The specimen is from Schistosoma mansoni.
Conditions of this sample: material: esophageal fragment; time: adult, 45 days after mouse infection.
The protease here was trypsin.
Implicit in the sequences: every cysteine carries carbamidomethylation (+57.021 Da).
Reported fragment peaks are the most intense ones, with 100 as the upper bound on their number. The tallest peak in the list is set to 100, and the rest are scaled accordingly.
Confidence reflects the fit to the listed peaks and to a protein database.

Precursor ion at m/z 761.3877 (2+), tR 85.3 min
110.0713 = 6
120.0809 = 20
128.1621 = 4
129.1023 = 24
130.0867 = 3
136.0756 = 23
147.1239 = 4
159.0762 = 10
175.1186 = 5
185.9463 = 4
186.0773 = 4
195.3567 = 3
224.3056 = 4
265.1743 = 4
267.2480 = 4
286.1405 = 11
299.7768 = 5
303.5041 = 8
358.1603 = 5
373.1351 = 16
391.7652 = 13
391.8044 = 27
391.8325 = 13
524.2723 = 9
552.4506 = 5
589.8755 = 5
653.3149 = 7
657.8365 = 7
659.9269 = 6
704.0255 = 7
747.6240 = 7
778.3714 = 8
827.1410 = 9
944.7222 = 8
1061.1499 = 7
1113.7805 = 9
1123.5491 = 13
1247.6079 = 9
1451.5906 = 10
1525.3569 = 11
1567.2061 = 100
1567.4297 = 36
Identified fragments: 129.1023 y1-H2O, 130.0867 y1-NH3, 136.0756 Y immonium, 159.0762 a2, 286.1405 b3, 524.2723 y4, 653.3149 y5, 1123.5491 y9
Top hit: DAVIDELLEYVDK (confidence 0.90)
Molecular formula: C68H108N14O25 | Intensity explained: 21% | From protein: Reticulocalbin-3 (A0A3Q0KPD3) | Taxon: Schistosoma mansoni | Observed mass: 1520.761 Da | Residues whose order the peaks leave open: D1-V3, D5-L8, Y10-K13